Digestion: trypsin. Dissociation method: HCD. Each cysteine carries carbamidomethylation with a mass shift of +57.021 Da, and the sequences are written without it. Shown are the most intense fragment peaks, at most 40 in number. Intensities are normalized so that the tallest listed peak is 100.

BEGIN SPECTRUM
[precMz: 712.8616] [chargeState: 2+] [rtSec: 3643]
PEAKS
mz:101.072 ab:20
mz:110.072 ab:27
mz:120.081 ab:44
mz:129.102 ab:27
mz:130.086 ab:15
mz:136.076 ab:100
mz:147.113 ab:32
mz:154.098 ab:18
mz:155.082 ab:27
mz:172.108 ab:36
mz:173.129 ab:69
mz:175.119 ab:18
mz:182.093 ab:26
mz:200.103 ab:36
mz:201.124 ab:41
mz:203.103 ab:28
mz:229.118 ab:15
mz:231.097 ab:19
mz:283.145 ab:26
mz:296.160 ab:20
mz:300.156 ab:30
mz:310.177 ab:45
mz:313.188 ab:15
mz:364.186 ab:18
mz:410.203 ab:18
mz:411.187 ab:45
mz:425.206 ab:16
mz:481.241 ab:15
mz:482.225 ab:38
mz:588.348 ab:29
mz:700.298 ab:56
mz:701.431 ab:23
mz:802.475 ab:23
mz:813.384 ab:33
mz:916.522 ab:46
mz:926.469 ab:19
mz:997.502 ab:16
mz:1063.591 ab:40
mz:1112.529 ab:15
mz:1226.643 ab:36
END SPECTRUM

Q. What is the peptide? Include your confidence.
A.
- QALDALIGSMDYK (secure, 99%)

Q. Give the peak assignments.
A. imm(Y) (136.076), y6 (700.298), y2 (310.177), b4-NH3 (411.187), int LD-CO (201.124), b5-NH3 (482.225), b2 (200.103), a2 (172.108), y7 (813.384), y1 (147.113), int ALD (300.156), y1-H2O (129.102), b2-H2O (182.093), b3-NH3 (296.160), a1 (101.072), y8 (926.469), b4-H2O (410.203), y3 (425.206), y9 (997.502), y10 (1112.529), y1-NH3 (130.086), b5-H2O (481.241), b3 (313.188), int LD (229.118)

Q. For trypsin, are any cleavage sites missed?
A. None.

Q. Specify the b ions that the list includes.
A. b2 and b3.

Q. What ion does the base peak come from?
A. That peak, m/z 136.076, is imm(Y): the immonium ion of tyrosine.

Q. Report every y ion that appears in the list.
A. y1, y2, y3, y6, y7, y8, y9 and y10.